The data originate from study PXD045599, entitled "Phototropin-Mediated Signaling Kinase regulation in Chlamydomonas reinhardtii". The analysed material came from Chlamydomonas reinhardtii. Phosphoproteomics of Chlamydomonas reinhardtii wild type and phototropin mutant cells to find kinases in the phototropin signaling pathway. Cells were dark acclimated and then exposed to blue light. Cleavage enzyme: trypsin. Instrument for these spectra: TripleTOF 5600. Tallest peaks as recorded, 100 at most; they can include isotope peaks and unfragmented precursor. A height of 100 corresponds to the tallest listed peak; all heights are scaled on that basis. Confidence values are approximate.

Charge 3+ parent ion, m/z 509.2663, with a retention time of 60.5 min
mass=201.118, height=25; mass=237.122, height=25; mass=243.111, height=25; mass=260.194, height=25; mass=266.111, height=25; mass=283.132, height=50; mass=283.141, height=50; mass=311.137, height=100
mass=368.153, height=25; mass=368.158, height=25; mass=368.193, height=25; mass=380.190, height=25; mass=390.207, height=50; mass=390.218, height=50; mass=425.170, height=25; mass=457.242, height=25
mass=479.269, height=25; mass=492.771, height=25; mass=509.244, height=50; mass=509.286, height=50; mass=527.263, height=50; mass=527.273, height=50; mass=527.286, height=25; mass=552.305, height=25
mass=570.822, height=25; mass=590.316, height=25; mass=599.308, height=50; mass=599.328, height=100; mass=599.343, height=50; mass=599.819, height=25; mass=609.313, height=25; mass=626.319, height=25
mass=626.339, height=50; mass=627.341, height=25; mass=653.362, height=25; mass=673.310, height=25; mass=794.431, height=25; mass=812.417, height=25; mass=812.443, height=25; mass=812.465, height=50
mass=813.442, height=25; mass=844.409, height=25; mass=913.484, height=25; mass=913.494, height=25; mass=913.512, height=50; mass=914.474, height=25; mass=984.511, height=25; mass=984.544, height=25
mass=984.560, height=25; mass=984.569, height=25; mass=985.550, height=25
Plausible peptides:
1. EAGAGGVATSVVHWGK (confidence 0.99)
Share of listed intensity explained: 41% | From protein: MGS-like domain-containing protein (CHLRE_12g537581v5, A0A2K3D597) | Position in protein: 230-245 | Precursor neutral mass: 1524.777 Da
Peak identities:
- internal-GAGG, 243.111
- b4-18, 311.137
- b5-18, 368.158
- y3, 390.218
- b6-18, 425.170
- y8^2, 457.242
- y9^2, 492.771
- y4, 527.273
- y11^2, 570.822
- y12-18^2, 590.316
- y12^2, 599.328
- y5-17, 609.313
- y13-17^2, 626.319
- y5, 626.339
- y5 13C, 627.341
- y7-18, 794.431
- y7, 812.443
- y7 13C, 813.442
- y8, 913.494
- y9, 984.511